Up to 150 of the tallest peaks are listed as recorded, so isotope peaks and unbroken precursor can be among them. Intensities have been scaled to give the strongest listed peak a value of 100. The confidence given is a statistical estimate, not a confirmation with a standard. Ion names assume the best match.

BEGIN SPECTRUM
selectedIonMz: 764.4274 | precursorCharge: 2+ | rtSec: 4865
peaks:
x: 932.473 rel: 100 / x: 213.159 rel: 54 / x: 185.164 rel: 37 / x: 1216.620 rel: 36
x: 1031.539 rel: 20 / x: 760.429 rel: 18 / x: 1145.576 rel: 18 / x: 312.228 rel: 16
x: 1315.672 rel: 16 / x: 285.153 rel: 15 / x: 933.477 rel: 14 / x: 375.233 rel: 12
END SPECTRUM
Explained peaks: 375.233 -> y3 | 760.429 -> y7 | 932.473 -> y9 | 1031.539 -> y10 | 1145.576 -> y11 | 1216.620 -> y12 | 1315.672 -> y13 | 213.159 -> b2 | 312.228 -> b3 | 185.164 -> a2 | 285.153 -> VAN internal | 933.477 -> y9+i
Candidate: LVVANVGDSQAVLSR
Probability correct: 0.99
PTMs: none; Chemical formula: C65H114N20O22; Precursor error: -0.9 ppm; Intensity explained: 100%; Bond coverage: 7 of 14; Source protein: protein-serine/threonine phosphatase (CHLRE_04g218150v5, A0A2K3DU16); Residues: 228-242; Residues whose order the peaks leave open: L1-V2, G7-D8, S9-V12, L13-R15

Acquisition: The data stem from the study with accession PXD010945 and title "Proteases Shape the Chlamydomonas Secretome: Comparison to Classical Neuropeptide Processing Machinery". Taxonomy: Chlamydomonas reinhardtii. Sample conditions: material: soluble secretome of mating gametes; extract: SDS-PAGE gel slice, tryptic digest. The peptides come from proteins digested with trypsin. Mass spectrometer: Orbitrap Fusion.